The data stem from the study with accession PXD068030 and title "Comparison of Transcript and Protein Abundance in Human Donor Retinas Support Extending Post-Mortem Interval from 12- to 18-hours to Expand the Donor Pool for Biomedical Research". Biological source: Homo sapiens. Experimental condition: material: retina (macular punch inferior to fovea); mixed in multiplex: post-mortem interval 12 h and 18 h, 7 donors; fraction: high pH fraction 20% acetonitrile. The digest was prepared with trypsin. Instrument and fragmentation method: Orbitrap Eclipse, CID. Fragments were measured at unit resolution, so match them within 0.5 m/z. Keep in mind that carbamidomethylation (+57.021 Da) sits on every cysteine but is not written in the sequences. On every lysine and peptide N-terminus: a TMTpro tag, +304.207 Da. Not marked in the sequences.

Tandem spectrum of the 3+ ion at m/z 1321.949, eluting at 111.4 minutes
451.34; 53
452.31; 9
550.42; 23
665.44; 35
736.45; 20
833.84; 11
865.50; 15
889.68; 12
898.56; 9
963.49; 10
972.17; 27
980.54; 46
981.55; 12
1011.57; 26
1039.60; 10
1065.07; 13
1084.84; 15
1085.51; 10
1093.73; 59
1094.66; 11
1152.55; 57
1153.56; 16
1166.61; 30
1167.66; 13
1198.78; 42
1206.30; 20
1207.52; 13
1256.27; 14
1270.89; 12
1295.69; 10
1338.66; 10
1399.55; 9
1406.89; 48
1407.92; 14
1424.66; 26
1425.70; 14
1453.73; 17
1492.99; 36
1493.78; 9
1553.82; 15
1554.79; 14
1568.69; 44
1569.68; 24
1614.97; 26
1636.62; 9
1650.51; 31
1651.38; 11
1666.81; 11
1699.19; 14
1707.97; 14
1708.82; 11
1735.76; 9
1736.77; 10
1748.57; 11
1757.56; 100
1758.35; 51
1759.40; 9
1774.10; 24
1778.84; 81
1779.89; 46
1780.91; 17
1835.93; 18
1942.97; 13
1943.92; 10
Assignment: IGCSSDDLGEDDPIGWFELEEEWDEADVK (confidence 0.99)
PTMs: only the fixed ones
Bonds covered: 21 of 28
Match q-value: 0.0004
Protein match: Zinc finger ZZ-type and EF-hand domain-containing protein 1 (ZZEF1, O43149)
Location: 639-667
Taxon: Homo sapiens
Assignments: [(451.34, "y1"), (452.31, "y1 iso1"), (550.42, "y2"), (665.44, "y3"), (736.45, "y4"), (833.84, "y11^2 or b13^2"), (865.50, "y5"), (898.56, "y12^2"), (963.49, "y6-17"), (972.17, "y13^2"), (980.54, "y6"), (981.55, "y6 iso1"), (1011.57, "b16^2"), (1039.60, "b7"), (1065.07, "y14^2"), (1093.73, "y15^2"), (1152.55, "b8"), (1153.56, "b8 iso1"), (1166.61, "y7"), (1167.66, "y7 iso1"), (1198.78, "y17^2"), (1206.30, "b19^2"), (1256.27, "y18^2"), (1270.89, "b20^2"), (1295.69, "y8"), (1338.66, "b10"), (1399.55, "b22^2"), (1406.89, "y21^2"), (1424.66, "y9"), (1453.73, "b11"), (1492.99, "b23^2"), (1553.82, "y10"), (1554.79, "y10 iso1"), (1568.69, "b12"), (1569.68, "b12 iso1"), (1614.97, "b25^2"), (1650.51, "b26^2"), (1666.81, "y11"), (1707.97, "b27^2"), (1757.56, "b28^2"), (1774.10, "y28^2"), (1778.84, "b14"), (1779.89, "b14 iso1"), (1835.93, "b15"), (1942.97, "y13"), (1943.92, "y13 iso1")]